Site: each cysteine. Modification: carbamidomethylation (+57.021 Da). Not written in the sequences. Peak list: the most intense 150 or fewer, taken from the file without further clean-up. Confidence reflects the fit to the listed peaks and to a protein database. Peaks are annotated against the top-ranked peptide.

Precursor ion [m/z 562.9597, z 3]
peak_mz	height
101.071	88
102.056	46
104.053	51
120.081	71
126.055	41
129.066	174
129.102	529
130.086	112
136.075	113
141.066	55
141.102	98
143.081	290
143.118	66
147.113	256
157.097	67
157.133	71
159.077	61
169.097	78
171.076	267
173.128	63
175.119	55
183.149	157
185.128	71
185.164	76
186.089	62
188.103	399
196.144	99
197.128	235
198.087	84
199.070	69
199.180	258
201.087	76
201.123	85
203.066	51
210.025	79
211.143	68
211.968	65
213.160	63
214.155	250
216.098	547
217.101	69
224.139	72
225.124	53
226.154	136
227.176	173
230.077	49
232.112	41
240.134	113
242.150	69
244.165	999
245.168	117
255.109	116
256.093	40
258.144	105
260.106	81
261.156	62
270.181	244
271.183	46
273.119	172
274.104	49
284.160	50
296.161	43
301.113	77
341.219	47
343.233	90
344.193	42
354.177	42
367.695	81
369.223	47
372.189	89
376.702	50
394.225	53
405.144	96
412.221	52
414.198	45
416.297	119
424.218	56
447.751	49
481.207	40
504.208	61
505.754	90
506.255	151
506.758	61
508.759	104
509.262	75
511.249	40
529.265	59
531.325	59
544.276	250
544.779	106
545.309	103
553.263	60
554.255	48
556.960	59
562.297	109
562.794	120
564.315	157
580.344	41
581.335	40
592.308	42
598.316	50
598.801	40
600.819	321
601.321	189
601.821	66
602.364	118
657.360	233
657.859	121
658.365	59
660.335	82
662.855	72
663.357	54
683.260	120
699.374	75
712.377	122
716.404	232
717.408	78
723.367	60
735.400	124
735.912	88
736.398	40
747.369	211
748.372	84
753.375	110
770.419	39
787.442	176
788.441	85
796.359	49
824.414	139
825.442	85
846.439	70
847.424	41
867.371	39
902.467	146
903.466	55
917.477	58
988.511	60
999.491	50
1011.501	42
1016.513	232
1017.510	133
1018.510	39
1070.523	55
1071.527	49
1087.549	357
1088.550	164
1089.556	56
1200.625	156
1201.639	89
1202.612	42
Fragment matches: y1 +K 147.113, y2 +P 244.165, y3 +V 343.233, y5 +AM 545.309, y6 +D 660.335, y7 +S 747.369, y8 +V 846.439, y9 +A 917.477, y10 +A 988.511, y14 2+ 723.367, b2 +QL 242.150, b6 699.374, y1-H2O 129.102, y1-NH3 130.086, y2-H2O 226.154, b2-H2O 224.139, b2-NH3 225.124, b3-NH3 296.161, b4-H2O 424.218, b5-H2O 553.263, b7-NH3 753.375, b7-H2O 2+ 376.702, b8-NH3 824.414, b8-H2O 2+ 412.221, b10-NH3 2+ 505.754, a1 101.071, a2 214.155, prec-H2O 3+ 556.960, internal AVS-H2O 240.134, internal SDA-H2O 256.093, internal AVS 258.144, internal SDA 274.104, internal SDAM 405.144, immonium E 102.056, immonium M 104.053, y2 iso1 245.168, y7 iso1 748.372
Possible peptides:
#1 QLAEEKAAVSDAMVPK [0.99]
Elemental formula: C72H123N19O25S
Calculated mass: 1685.8658 Da
Cleavages seen: 10 of 15
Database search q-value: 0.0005
Protein's organism: Mus musculus
Neutral mass: 1685.857 Da

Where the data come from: In terms of species, the sample is from Mus musculus. The study examines how the lncRNA EPR induces Mettl7a1 in mouse mammary gland cells and what METTL7A1 does in the cytoplasm. Mass spectrometry identified proteins co-purifying with FLAG-tagged METTL7A1 in NMuMG cells compared with mock cells, pointing to translation initiation factors and RNA-binding proteins. Digestion was done with trypsin. Acquisition was done on Q Exactive.